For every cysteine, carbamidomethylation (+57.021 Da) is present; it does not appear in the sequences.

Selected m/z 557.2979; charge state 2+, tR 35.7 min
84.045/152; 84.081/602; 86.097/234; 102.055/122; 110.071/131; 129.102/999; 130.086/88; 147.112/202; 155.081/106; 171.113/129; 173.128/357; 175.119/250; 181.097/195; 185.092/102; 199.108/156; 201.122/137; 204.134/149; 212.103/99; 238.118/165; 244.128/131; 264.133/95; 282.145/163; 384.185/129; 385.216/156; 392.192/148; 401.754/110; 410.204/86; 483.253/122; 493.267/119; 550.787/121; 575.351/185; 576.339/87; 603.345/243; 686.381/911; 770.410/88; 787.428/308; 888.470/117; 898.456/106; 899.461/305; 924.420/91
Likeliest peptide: AGPTTPSAQVGK
How sure: very high
PTMs: none
Molecular formula: C47H80N14O17
Theoretical neutral mass: 1112.5826 Da
Share of listed intensity explained: 51%
Cleavages seen: 6 of 11
Observed mass: 1112.581 Da
Order not fixed by the main ion series: A1-G2, P6-V10
Ions assigned: {"imm. Q-17": 84.045, "imm. K-17": 84.081, "y1-18": 129.102, "y1-17": 130.086, "y1": 147.112, "y2": 204.134, "int(PSAQ)": 384.185, "y8-18(2+)": 385.216, "b5-18": 410.204, "int(PSAQV)": 483.253, "y10(2+)": 493.267, "y7": 686.381, "y8": 787.428, "y9": 888.470}

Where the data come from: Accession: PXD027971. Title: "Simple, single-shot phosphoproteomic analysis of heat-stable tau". Species in the dataset: Macaca mulatta and Rattus norvegicus. Proteolysis was carried out with trypsin. What were the spectra measured on? Q Exactive.